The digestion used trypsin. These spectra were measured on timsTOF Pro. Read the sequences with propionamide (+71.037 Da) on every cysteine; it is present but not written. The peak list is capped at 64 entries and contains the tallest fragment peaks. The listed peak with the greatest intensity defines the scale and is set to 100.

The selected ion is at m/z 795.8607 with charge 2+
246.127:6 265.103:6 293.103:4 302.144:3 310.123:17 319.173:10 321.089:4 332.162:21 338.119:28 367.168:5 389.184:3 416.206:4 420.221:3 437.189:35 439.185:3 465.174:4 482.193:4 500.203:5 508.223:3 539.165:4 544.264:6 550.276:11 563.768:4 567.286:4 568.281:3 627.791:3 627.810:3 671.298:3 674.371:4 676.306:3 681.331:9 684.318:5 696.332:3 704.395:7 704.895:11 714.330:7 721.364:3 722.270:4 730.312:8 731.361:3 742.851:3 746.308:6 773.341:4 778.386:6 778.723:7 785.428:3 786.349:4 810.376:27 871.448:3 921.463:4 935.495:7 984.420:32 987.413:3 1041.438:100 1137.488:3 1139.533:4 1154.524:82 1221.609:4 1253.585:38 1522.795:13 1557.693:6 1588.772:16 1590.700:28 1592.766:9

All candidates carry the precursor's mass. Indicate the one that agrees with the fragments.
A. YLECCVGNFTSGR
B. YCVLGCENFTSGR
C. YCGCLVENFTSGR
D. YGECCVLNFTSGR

The answer is B, YCVLGCENFTSGR.

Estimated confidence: 0.99
Peak annotations: 302.144 -> y3-NH3 | 310.123 -> a2 | 319.173 -> y3 | 332.162 -> y6-H2O^2+ | 338.119 -> b2 | 420.221 -> y4 | 437.189 -> b3 | 550.276 -> b4 | 567.286 -> y5 | 681.331 -> y6 | 714.330 -> y12^2+ | 810.376 -> y7 | 984.420 -> y8 | 1041.438 -> y9 | 1137.488 -> y10-NH3 | 1154.524 -> y10 | 1253.585 -> y11 | 1590.700 -> prec